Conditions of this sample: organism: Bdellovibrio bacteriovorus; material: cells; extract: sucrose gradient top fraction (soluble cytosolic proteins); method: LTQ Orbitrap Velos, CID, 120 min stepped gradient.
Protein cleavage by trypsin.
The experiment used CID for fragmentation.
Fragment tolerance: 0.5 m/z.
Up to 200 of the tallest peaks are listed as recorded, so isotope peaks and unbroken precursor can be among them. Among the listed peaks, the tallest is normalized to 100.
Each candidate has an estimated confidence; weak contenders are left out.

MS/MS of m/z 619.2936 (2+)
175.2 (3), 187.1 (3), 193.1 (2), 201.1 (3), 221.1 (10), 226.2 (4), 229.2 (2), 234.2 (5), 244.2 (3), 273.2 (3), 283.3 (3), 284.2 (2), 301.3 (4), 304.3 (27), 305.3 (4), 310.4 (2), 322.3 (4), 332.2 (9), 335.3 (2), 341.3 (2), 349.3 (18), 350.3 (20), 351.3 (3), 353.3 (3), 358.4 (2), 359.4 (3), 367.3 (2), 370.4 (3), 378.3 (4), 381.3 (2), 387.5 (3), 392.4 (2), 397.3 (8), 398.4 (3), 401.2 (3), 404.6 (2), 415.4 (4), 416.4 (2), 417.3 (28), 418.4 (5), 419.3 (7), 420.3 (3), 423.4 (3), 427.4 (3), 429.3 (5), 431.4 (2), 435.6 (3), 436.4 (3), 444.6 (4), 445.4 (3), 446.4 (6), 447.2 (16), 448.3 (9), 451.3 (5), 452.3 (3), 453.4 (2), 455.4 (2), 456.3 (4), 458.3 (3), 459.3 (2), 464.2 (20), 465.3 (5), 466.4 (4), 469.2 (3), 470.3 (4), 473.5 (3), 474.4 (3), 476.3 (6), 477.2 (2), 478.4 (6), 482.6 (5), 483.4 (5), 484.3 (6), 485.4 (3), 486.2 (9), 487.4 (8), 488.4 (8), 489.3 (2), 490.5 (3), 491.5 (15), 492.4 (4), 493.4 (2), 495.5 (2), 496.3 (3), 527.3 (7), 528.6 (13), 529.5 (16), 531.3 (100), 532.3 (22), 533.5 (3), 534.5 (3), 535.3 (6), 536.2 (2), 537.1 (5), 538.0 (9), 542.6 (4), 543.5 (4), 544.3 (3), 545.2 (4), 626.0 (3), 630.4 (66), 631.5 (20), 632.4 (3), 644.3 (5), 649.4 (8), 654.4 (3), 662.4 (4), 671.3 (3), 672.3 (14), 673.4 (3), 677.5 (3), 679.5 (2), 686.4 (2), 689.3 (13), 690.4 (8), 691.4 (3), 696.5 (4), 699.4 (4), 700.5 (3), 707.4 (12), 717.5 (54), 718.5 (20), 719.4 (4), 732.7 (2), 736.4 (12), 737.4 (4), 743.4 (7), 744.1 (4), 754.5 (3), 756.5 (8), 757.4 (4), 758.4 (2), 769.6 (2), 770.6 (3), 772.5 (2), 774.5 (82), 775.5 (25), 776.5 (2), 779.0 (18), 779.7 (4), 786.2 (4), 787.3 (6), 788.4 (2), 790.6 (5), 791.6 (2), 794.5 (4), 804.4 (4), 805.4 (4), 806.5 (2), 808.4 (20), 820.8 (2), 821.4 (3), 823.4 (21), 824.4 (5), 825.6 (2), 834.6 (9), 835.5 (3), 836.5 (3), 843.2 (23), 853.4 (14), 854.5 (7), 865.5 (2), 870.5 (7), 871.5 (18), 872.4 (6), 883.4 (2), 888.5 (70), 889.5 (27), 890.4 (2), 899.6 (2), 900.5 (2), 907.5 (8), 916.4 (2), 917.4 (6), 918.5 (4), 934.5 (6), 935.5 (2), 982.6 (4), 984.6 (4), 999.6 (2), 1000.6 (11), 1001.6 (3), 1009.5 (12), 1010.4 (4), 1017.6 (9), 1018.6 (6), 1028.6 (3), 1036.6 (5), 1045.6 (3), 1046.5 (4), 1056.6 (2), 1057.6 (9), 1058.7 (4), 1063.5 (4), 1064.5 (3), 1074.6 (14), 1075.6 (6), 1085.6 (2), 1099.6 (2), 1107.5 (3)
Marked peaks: [(175.2, "y1+ +R"), (304.3, "y2+ +E"), (417.3, "y3+ +L"), (531.3, "y4+ +N"), (630.4, "y5+ +V"), (717.5, "y6+ +S"), (774.5, "y7+ +G"), (888.5, "y8+ +N"), (1017.6, "y9+ +E"), (1074.6, "y10+ +G"), (538.0, "y10++"), (221.1, "b2+ +YG"), (350.3, "b3+ +E"), (464.2, "b4+ +N"), (707.4, "b7+ +GSV"), (821.4, "b8+ +N"), (934.5, "b9+ +L"), (699.4, "y6-H2O+"), (756.5, "y7-H2O+"), (870.5, "y8-H2O+"), (871.5, "y8-NH3+"), (999.6, "y9-H2O+"), (1000.6, "y9-NH3+"), (1056.6, "y10-H2O+"), (1057.6, "y10-NH3+"), (332.2, "b3-H2O+"), (447.2, "b4-NH3+"), (689.3, "b7-H2O+"), (804.4, "b8-NH3+"), (917.4, "b9-NH3+"), (1046.5, "b10-NH3+"), (351.3, "b3+ iso1"), (418.4, "y3+ iso1"), (465.3, "b4+ iso1"), (532.3, "y4+ iso1"), (631.5, "y5+ iso1"), (718.5, "y6+ iso1"), (775.5, "y7+ iso1"), (872.4, "y8-NH3+ iso1"), (889.5, "y8+ iso1"), (918.5, "b9-NH3+ iso1"), (935.5, "b9+ iso1"), (1001.6, "y9-NH3+ iso1"), (1018.6, "y9+ iso1"), (1058.7, "y10-NH3+ iso1"), (1075.6, "y10+ iso1")]
Rank 1: YGENGSVNLER
Assignment confidence: 99%
Also possible: none in contention
Modifications: none
Calculated mass: 1236.5735 Da
Share of listed intensity explained: 53%
Bonds covered: 10 of 10
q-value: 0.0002
Neutral mass: 1236.573 Da
Order not shown by the fragments: none